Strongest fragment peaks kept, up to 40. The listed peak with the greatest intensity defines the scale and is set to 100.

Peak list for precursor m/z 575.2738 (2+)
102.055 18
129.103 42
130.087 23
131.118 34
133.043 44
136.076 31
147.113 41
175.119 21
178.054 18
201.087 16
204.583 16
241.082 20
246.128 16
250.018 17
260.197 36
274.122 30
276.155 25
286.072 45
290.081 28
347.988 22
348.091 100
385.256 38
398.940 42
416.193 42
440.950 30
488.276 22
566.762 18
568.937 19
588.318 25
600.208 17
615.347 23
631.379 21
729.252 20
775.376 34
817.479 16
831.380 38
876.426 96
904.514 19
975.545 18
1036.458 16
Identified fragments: 175.119: y1 | 385.256: y3 | 615.347: y5 | 775.376: y6 | 876.426: y7 | 1036.458: y8 | 274.122: b2 | 246.128: a2 | 566.762: p-NH3^2 | 102.055: immonium E | 133.043: immonium C(cam)
Ranked matches:
1. LC(cam)TC(cam)TEPIR [0.99]
PTMs: carbamidomethylation on C2 and carbamidomethylation on C4
Theoretical neutral mass: 1148.5318 Da
Intensity explained: 29%
From protein: Probable helicase senataxin (SETX, Q7Z333)
Protein positions: 1226-1234
Protein's organism: Homo sapiens

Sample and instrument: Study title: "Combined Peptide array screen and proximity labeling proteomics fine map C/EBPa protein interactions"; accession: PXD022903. The origin of the sample is Homo sapiens. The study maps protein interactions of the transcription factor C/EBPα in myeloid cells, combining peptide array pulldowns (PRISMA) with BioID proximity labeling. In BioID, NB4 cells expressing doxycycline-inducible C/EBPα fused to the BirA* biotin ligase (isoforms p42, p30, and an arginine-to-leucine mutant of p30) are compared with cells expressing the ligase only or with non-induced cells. NB4 cells grown with 1 mM biotin and doxycycline for 24 h, RIPA lysis, neutravidin-agarose pulldown, LysC/trypsin digestion, C18 stage tips; Easy-nLC1200, 2 h C18 gradient, Q Exactive HF-X, DDA top20, label-free quantification. Sample conditions: strain: NB4; material: cells; extract: neutravidin pulldown of biotinylated proteins; method: BioID, label-free DDA, Q Exactive HF-X. The protein sample was treated with trypsin for digestion. Fragmentation mode: HCD.